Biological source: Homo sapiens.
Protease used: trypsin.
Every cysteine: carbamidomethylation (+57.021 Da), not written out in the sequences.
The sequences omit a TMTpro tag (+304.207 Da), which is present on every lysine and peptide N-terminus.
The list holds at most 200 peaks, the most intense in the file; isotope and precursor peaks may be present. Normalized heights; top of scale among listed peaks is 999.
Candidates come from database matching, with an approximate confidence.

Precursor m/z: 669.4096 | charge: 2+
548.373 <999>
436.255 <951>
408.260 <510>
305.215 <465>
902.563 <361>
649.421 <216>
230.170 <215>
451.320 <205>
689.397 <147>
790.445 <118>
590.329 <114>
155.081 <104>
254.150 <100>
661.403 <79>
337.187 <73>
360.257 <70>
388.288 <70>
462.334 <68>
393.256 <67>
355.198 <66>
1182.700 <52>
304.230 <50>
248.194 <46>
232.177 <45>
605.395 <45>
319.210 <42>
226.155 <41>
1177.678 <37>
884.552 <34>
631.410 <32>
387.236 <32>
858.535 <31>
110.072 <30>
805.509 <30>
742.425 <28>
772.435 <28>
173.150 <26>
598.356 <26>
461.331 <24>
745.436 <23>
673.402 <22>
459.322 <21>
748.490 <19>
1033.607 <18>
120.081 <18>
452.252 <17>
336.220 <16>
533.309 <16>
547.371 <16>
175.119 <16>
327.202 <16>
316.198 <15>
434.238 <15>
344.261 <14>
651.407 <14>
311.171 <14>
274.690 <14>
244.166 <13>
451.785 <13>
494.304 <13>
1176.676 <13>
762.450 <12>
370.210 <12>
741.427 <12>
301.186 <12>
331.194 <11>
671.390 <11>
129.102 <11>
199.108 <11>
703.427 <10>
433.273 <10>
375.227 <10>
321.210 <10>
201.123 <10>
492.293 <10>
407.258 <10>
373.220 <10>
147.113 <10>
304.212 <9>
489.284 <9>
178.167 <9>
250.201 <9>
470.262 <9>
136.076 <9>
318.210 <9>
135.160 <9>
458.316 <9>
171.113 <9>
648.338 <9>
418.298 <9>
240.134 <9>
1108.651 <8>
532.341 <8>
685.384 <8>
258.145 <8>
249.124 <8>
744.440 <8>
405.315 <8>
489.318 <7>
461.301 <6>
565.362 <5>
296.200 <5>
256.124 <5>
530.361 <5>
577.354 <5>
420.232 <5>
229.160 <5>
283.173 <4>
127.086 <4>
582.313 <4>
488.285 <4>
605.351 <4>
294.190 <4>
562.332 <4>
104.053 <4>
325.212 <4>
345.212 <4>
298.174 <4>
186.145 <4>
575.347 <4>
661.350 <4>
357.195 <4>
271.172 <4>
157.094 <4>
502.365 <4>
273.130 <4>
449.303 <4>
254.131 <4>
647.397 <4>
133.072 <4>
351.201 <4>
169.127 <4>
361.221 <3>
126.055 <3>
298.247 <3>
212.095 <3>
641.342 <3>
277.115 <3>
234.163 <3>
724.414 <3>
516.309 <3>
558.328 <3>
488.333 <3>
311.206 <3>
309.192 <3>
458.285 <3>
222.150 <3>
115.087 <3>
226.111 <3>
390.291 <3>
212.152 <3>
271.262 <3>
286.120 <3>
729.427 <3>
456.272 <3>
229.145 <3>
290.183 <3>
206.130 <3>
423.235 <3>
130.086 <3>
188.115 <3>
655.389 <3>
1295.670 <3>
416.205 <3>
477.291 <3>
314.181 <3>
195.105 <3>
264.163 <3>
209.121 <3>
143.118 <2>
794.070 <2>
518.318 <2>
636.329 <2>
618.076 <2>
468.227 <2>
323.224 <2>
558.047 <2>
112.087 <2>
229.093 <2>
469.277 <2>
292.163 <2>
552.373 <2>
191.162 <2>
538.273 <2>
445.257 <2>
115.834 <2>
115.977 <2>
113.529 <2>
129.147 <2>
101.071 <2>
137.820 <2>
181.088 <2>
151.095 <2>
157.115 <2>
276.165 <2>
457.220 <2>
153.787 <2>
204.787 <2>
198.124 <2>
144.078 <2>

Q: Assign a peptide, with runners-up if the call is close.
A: MPGVTPK (near certain)

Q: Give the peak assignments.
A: 104.053 [imm M], 127.086 [int(PG-CO)], 135.160 [reporter], 155.081 [int(PG)], 171.113 [int(TP-CO)], 199.108 [int(TP)], 201.123 [int(VT)], 240.134 [int(GVT-H2O)], 254.150 [int(PGV)], 258.145 [int(GVT)], 298.174 [int(VTP)], 305.215 [intact tag], 355.198 [int(PGVT)], 408.260 [a1], 436.255 [b1], 451.320 [y1], 451.785 [y6++], 452.252 [int(PGVTP)], 530.361 [y2-H2O], 533.309 [b2], 548.373 [y2], 562.332 [a3], 590.329 [b3], 631.410 [y3-H2O], 649.421 [y3], 661.403 [a4], 671.390 [b4-H2O], 689.397 [b4], 748.490 [y4], 762.450 [a5], 772.435 [b5-H2O], 790.445 [b5], 805.509 [y5], 884.552 [y6-H2O], 902.563 [y6]

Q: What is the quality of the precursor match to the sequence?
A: The computed m/z is 669.4090; the error is therefore +0.9 ppm.

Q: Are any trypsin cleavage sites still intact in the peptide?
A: Missed sites: 0.